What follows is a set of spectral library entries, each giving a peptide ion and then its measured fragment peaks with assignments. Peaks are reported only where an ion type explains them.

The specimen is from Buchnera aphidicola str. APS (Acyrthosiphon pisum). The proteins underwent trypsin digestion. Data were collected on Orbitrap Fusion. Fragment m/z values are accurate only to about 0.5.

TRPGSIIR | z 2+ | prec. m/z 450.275
(175.16, 553) y(1)
(240.29, 81) b(2)-18
(241.15, 478) b(2)-17
(258.22, 128) b(2)
(270.15, 87) y(2)-18
(321.96, 237) y(6)^2+
(355.27, 144) b(3)
(399.80, 114) y(7)^2+
(441.40, 100) precursor-18^2+
(499.26, 118) b(5)
(584.42, 89) a(6)
(612.40, 261) b(6)
(642.41, 999) y(6)
(643.45, 199) y(6) iso1
(697.50, 185) a(7)
(725.53, 106) b(7)
Chance of being right: 99%

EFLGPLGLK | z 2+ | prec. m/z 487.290
(120.07, 897) Imm-F
(129.19, 232) y(1)-18
(147.14, 328) y(1)
(249.17, 372) a(2)
(259.12, 198) b(2)-18
(260.16, 342) y(2)
(277.17, 169) b(2)
(317.30, 277) y(3)
(372.16, 198) b(3)-18
(527.45, 269) y(5)
(584.39, 999) y(6)
(585.38, 152) y(6) iso1
(697.53, 407) y(7)
Chance of being right: 99%

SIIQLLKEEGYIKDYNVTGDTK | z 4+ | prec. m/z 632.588
(129.16, 432) y(1)-18
(136.05, 256) Imm-Y
(147.10, 178) y(1)
(173.10, 999) a(2)
(201.15, 461) b(2)
(248.17, 316) y(2)
(521.24, 298) y(5)
(570.78, 166) y(10)^2+
(620.77, 211) y(16)^3+
(658.49, 143) y(17)^3+
(696.23, 179) y(18)^3+
(734.44, 139) y(7)
(739.02, 255) y(19)^3+
(776.68, 740) y(20)^3+
(897.48, 145) y(8)
(930.73, 139) y(16)^2+
(1043.79, 155) y(18)^2+
Chance of being right: 99%

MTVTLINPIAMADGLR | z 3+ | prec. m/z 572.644
(175.16, 150) y(1)
(205.13, 93) a(2)
(215.08, 165) b(2)-18
(233.10, 145) b(2)
(314.15, 90) b(3)-18
(345.19, 391) y(3)
(460.23, 132) y(4)
(472.30, 133) y(9)^2+
(531.38, 183) y(5)
(546.25, 113) b(5)
(642.46, 89) y(12)^2+
(662.35, 303) y(6)
(663.42, 126) y(6) iso1
(733.42, 999) y(7)
(734.45, 369) y(7) iso1
(755.44, 82) b(7)-18
(773.47, 98) b(7)
(943.53, 180) y(9)
(944.54, 97) y(9) iso1
Chance of being right: 99%

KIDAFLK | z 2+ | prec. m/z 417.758
(120.07, 513) Imm-F
(129.14, 999) y(1)-18
(147.08, 515) y(1)
(225.24, 99) b(2)-17
(260.26, 264) y(2)
(288.36, 141) b(5)^2+ or y(5)-18^2+
(340.22, 124) b(3)-17
(411.23, 126) b(4)-17
(478.41, 120) y(4)
(593.30, 219) y(5)
(706.51, 254) y(6)
Chance of being right: 99%